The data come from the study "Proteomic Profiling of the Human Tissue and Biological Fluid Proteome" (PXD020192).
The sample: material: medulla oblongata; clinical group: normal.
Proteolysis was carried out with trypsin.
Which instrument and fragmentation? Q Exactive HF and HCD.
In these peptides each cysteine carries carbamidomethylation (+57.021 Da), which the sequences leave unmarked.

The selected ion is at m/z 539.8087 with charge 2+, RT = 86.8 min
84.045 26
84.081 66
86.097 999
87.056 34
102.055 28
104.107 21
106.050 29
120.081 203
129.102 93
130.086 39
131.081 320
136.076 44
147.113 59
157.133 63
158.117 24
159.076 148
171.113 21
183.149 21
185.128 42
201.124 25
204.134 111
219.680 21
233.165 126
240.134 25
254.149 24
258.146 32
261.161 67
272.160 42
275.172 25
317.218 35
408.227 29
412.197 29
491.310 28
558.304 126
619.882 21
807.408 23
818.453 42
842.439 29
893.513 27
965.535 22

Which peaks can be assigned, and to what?
147.113 y1, 275.172 y2, 558.304 y4, 818.453 y6, 965.535 y7, 261.161 b2, 408.227 b3, 129.102 y1-H2O, 130.086 y1-NH3, 258.146 y2-NH3, 233.165 a2, 412.197 int(PWQ), 84.045 Q-NH3 immonium, 84.081 K-NH3 immonium, 86.097 L/I immonium, 120.081 F immonium

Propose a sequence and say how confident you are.
IFFLPWQK, 99%

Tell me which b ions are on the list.
b2 and b3.